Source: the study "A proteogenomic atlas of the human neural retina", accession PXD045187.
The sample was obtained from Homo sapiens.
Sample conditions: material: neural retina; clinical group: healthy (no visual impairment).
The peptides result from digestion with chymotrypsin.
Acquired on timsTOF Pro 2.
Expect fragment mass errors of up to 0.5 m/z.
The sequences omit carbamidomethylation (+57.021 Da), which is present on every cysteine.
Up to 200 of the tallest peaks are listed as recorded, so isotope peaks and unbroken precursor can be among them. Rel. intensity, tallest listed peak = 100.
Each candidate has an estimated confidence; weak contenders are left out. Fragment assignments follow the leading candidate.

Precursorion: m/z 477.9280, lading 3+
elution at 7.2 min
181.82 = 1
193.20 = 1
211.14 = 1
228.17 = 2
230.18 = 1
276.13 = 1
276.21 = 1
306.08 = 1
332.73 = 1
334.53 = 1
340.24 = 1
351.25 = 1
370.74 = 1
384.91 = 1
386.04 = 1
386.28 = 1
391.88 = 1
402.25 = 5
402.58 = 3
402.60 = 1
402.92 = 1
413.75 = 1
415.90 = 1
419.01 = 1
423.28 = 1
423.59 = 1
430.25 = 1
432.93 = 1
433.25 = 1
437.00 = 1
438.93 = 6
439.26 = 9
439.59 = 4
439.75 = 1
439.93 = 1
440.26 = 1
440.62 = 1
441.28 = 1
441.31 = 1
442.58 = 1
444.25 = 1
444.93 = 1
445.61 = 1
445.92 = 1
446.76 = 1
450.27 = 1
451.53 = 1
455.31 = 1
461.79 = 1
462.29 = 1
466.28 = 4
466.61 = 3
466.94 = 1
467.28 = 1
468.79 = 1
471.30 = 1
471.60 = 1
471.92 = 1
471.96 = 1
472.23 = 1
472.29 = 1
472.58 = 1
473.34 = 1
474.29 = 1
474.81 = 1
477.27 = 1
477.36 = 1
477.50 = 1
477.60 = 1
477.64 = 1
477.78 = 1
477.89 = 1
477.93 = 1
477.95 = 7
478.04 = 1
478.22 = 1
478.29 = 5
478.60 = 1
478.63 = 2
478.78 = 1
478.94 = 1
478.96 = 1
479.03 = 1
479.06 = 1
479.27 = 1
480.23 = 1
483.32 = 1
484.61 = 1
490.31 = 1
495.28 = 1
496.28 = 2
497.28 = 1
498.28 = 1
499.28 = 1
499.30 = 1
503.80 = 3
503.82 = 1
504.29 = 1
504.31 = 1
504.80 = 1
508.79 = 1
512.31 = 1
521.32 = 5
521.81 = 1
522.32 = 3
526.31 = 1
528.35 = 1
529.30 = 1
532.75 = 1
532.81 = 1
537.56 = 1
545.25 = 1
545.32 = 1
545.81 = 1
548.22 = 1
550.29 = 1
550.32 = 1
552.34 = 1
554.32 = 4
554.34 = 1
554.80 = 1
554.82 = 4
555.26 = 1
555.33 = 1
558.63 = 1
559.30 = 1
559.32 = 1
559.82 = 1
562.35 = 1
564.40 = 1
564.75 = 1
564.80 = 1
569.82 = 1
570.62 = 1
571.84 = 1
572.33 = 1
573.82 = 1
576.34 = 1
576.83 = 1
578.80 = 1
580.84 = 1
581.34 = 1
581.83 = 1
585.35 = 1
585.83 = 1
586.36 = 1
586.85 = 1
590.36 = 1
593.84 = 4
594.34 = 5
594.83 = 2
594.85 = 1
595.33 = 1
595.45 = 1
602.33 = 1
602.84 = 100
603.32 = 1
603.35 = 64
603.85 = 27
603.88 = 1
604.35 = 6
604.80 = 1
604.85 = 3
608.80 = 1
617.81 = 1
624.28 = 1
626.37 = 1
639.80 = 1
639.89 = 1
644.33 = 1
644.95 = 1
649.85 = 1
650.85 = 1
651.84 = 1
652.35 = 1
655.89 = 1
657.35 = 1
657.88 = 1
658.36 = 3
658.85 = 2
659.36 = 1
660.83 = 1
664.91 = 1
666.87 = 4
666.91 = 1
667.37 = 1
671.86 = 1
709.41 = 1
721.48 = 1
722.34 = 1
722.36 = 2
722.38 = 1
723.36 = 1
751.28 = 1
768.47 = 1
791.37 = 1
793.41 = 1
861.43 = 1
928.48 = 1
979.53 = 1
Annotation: 602.84 y10^2+; 439.26 y3; 593.84 y10-H2O^2+; 666.87 y11^2+; 503.80 y8^2+; 722.36 y6
Candidates:
- VQPTKRPEGRTY, confident
Modifications: none
Elemental formula: C62H102N20O19
Share of listed intensity explained: 33%
Backbone bonds with an ion: 5 of 11
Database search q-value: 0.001
Protein: Enhancer of rudimentary homolog (ERH, P84090)
Neutral mass: 1430.762 Da
Order not shown by the fragments: P3-T4, K5-R6, P7-G9, R10-Y12